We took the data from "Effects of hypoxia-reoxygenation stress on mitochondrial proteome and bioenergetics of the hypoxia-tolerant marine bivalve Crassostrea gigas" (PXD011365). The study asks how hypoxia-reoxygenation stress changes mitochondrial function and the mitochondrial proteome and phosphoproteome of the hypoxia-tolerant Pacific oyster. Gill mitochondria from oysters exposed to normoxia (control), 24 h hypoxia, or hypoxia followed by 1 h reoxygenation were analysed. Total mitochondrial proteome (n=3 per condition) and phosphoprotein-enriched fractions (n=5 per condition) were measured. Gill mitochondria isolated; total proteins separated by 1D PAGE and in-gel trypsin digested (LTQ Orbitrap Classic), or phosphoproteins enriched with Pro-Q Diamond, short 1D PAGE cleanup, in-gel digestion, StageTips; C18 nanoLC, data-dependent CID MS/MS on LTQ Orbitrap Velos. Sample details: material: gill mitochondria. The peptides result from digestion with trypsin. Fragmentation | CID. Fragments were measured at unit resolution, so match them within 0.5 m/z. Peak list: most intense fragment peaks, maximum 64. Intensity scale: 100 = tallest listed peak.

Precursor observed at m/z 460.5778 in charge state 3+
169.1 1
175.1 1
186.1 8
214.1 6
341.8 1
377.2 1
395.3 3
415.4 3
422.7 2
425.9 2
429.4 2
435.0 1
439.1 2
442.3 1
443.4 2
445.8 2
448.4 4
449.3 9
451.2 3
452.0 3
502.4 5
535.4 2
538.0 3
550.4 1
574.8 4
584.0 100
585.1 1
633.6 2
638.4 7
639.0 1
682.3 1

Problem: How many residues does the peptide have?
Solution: Residues: 11.

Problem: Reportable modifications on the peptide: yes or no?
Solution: No, there is none to report.

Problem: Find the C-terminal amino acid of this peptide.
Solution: Arginine, R.

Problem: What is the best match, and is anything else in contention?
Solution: NVYTIEEVEKR
Probability correct: 0.99
Alternatives: nothing close

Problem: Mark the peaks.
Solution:
  395.3 y6²⁺
  452.0 y7²⁺
  502.4 y8²⁺
  584.0 y9²⁺
  422.7 y10³⁺
  214.1 b2
  574.8 y9-H2O²⁺
  186.1 a2